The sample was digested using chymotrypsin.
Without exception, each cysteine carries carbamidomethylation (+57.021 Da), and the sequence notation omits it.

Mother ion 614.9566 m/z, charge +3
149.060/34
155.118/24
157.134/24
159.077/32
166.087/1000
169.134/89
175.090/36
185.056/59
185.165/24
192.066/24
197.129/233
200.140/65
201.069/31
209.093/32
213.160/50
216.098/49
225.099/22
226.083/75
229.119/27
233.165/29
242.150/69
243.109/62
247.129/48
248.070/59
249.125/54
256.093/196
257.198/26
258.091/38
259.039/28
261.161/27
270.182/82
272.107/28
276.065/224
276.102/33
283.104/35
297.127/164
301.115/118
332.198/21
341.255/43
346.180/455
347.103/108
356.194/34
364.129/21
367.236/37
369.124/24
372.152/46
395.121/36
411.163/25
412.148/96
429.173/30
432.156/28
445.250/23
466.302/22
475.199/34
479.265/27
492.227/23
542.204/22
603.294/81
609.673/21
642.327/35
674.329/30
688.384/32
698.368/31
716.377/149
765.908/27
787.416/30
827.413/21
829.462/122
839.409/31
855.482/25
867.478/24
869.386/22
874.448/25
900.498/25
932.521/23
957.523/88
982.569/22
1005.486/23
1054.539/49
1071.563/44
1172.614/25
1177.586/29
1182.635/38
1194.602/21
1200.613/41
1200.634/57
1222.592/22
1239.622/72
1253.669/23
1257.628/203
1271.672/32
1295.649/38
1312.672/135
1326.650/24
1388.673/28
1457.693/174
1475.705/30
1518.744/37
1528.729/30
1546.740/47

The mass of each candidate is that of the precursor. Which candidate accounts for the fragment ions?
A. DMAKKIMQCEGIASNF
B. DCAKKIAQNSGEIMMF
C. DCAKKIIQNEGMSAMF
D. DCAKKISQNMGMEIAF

Option C. Matched ions (b and y): 1 for A, 9 for B, 16 for C and 6 for D.

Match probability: 0.99
Peaks accounted for: [(159.077, "int. SA"), (166.087, "y1"), (200.140, "int. AK"), (242.150, "int. IQ"), (243.109, "int. QN"), (248.070, "a2"), (257.198, "int. KK"), (258.091, "int. GMS-H2O"), (276.065, "b2"), (276.102, "int. GMS"), (283.104, "int. NEG-H2O"), (297.127, "y2"), (301.115, "int. NEG"), (347.103, "b3"), (356.194, "int. IQN"), (372.152, "int. QNE"), (429.173, "int. QNEG"), (432.156, "int. NEGM"), (475.199, "b4"), (479.265, "b8++"), (603.294, "b5"), (688.384, "a6"), (698.368, "b6-H2O"), (716.377, "b6"), (829.462, "b7"), (957.523, "b8"), (1054.539, "b9-NH3"), (1071.563, "b9"), (1172.614, "a10"), (1200.613, "b10"), (1239.622, "b11-H2O"), (1257.628, "b11"), (1388.673, "b12"), (1457.693, "b13-H2O"), (1475.705, "b13"), (1518.744, "a14"), (1528.729, "b14-H2O"), (1546.740, "b14")]